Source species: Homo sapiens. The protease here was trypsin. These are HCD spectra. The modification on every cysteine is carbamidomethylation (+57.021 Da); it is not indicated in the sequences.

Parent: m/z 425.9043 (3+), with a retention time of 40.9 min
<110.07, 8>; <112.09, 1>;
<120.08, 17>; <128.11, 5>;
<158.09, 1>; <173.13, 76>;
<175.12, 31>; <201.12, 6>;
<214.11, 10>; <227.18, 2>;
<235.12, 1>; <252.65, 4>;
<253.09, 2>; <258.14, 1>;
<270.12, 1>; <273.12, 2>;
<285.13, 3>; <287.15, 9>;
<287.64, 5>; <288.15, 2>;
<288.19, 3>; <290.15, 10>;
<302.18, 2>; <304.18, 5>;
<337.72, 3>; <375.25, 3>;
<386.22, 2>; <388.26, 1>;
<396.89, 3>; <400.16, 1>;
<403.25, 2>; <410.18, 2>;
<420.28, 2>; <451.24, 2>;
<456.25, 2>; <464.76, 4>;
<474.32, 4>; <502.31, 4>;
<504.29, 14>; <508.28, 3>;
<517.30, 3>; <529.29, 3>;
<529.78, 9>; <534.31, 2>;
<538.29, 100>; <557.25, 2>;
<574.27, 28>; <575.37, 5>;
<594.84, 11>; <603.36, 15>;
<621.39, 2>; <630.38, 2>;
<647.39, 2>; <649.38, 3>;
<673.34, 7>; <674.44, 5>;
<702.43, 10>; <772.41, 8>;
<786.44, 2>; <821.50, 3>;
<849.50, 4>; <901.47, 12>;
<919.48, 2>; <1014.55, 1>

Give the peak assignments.
m/z 175.12: y1
m/z 290.15: y2
m/z 214.11: y3²⁺
m/z 574.27: y4
m/z 287.64: y4²⁺
m/z 673.34: y5
m/z 772.41: y6
m/z 464.76: y7²⁺
m/z 538.29: y8²⁺
m/z 594.84: y9²⁺
m/z 396.89: y9³⁺
m/z 201.12: b2
m/z 504.29: b4
m/z 252.65: b4²⁺
m/z 603.36: b5
m/z 302.18: b5²⁺
m/z 702.43: b6
m/z 849.50: b7
m/z 158.09: y1-NH3
m/z 273.12: y2-NH3
m/z 410.18: y3-NH3
m/z 557.25: y4-NH3
m/z 456.25: y7-NH3²⁺
m/z 529.29: y8-H2O²⁺
m/z 529.78: y8-NH3²⁺
m/z 173.13: a2
m/z 575.37: a5
m/z 674.44: a6
m/z 821.50: a7
m/z 253.09: HD internal
m/z 285.13: FH internal
m/z 304.18: FR internal
m/z 400.16: FHD internal
m/z 403.25: FRV internal
m/z 502.31: FRVV internal
m/z 110.07: imm H
m/z 112.09: imm R-NH3
m/z 120.08: imm F

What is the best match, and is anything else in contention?
* SIFRVVFHDR	very strong